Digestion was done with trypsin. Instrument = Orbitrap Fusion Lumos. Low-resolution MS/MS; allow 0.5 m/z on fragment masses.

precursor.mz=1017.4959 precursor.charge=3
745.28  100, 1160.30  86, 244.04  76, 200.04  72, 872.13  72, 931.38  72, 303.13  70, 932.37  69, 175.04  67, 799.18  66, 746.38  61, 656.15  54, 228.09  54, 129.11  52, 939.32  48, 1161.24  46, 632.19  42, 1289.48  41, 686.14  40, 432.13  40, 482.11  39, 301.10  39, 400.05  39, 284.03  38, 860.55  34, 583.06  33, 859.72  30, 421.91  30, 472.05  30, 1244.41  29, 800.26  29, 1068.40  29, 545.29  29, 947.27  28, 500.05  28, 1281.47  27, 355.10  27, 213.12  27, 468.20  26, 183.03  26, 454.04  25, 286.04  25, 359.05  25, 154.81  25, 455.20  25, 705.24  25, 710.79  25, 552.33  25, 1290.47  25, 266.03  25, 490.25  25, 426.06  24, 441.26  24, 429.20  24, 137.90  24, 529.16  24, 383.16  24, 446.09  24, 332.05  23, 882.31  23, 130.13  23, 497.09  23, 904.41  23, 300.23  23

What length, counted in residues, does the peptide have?
A total of 28 residues.

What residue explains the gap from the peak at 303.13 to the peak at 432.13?
A difference of 129.00 is observed; it matches glutamate (E), residue mass 129.04.

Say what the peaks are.
175.04 y1, 286.04 y2-NH3, 303.13 y2, 359.05 a3, 400.05 b7 2+, 432.13 y3, 472.05 a4, 482.11 b4-H2O, 500.05 b4, 529.16 a5, 545.29 y4, 552.33 y10 2+, 632.19 y5, 686.14 b6, 745.28 y6, 746.38 y6 13C, 799.18 b7, 800.26 b7 13C, 860.55 y7, 904.41 y17 2+, 931.38 y8, 1160.30 y11, 1161.24 y11 13C, 1244.41 b11, 1289.48 y12, 1290.47 y12 13C

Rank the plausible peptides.
KEELGELFAQVPSM(+15.99)GEEGGDADLSIEKR, high

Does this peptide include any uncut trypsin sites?
2 left uncut: after K1 and K27.

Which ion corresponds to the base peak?
It is y6 at m/z 745.28: the last 6 residues (LSIEKR), charge 1+.

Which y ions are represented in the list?
y1, y2, y3, y4, y5, y6, y7, y8, y10, y11, y12 and y17.